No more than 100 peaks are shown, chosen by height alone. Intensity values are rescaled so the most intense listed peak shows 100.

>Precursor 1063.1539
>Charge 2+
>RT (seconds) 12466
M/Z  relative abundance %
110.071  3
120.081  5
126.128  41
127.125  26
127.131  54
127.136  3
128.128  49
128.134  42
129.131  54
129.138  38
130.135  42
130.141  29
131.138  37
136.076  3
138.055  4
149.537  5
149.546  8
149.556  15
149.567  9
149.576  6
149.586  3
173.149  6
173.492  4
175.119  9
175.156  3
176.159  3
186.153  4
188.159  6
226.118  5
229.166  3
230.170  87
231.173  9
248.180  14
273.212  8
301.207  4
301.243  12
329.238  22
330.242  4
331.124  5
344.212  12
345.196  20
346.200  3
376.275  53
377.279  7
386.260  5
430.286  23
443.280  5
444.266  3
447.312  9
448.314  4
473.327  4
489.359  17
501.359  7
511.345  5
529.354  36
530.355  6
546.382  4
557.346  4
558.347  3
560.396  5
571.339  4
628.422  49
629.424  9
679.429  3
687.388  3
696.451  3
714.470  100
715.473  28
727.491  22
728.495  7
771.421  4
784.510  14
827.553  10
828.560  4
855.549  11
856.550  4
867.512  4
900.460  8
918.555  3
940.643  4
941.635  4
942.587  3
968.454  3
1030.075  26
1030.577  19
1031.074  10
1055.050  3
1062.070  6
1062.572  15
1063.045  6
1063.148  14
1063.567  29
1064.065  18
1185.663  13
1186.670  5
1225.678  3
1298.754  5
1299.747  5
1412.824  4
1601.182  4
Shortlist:
1. [+229.1629]-VTVVVGASQDIIPQLK[+229.1629] - very strong, 99%
Chemical formula: C91[13C]8H171N21[15N]2O27
Mass error: +0.4 ppm
Ions assigned: 126.128 (reporter ion) | 127.125 (reporter ion) | 127.131 (reporter ion) | 127.136 (reporter ion) | 128.128 (reporter ion) | 128.134 (reporter ion) | 129.131 (reporter ion) | 129.138 (reporter ion) | 130.135 (reporter ion) | 130.141 (reporter ion) | 131.138 (reporter ion) | 226.118 (int PQ) | 230.170 (whole tag) | 231.173 (whole tag isotope) | 301.243 (a1) | 329.238 (b1) | 330.242 (b1 isotope) | 331.124 (int SQD) | 376.275 (y1) | 377.279 (y1 isotope) | 430.286 (b2) | 489.359 (y2) | 501.359 (a3) | 511.345 (b3-H2O) | 529.354 (b3) | 530.355 (b3 isotope) | 628.422 (b4) | 629.424 (b4 isotope) | 714.470 (y4) | 715.473 (y4 isotope) | 727.491 (b5) | 728.495 (b5 isotope) | 784.510 (b6) | 827.553 (y5) | 828.560 (y5 isotope) | 855.549 (b7) | 856.550 (b7 isotope) | 940.643 (y6) | 942.587 (b8) | 1063.148 (parent 2+) | 1185.663 (b10) | 1186.670 (b10 isotope) | 1298.754 (b11) | 1299.747 (b11 isotope)

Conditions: The specimen is from Sus scrofa domesticus. Conditions of this sample: strain: Large White; material: myocardial tissue. Peptides were generated by digestion with trypsin. Acquired on Orbitrap Fusion with HCD.